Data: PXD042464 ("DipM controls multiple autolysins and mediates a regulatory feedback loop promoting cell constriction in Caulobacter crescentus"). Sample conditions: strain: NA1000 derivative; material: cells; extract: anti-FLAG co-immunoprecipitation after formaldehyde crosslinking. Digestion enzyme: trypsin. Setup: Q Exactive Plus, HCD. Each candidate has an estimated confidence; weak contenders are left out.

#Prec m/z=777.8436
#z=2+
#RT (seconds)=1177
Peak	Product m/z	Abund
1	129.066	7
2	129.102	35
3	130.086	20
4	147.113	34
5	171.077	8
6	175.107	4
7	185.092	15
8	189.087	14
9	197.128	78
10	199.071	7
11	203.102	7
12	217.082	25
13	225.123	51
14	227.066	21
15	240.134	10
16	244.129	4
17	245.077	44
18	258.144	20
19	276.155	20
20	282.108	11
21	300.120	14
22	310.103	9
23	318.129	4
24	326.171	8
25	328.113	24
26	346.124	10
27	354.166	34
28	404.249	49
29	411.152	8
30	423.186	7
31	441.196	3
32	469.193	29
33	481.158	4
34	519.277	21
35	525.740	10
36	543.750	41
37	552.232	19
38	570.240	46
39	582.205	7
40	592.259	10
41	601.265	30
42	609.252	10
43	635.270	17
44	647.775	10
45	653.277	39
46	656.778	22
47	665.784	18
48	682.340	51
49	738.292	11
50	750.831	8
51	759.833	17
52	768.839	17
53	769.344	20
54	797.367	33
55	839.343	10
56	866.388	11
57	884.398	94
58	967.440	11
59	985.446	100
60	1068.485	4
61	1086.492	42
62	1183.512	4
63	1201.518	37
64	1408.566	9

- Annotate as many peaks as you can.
  129.102: y1-H2O+, 130.086: y1-NH3+, 147.113: y1+, 171.077: int(TS-H2O), 175.107: int(TT-CO), 185.092: int(TT-H2O), 189.087: int(TS), 197.128: a2+, 199.071: int(DT-H2O), 203.102: int(TT), 217.082: int(DT), 225.123: b2+, 227.066: int(ED-H2O), 244.129: int(DK), 245.077: int(ED), 258.144: y2-H2O+, 276.155: y2+, 300.120: int(DTT-H2O), 318.129: int(DTT), 326.171: a3+, 328.113: int(EDT-H2O), 346.124: int(EDT), 354.166: b3+, 404.249: y3+, 441.196: a4+, 469.193: b4+, 481.158: int(SDYD), 519.277: y4+, 543.750: y9++, 552.232: b5-H2O+, 570.240: b5+, 592.259: y10-H2O++, 601.265: y10++, 653.277: b6-H2O+, 656.778: y11-H2O++, 665.784: y11++, 682.340: y5+, 768.839: p-H2O++, 769.344: p-H2O++ isotope, 797.367: y6+, 866.388: y7-H2O+, 884.398: y7+, 967.440: y8-H2O+, 985.446: y8+, 1068.485: y9-H2O+, 1086.492: y9+, 1183.512: y10-H2O+, 1201.518: y10+, 1408.566: b12+

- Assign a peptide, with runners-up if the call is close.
  [Gln->pyro-Glu]-QIEDTTSDYDKEK
Certainty: high
Other possibilities: -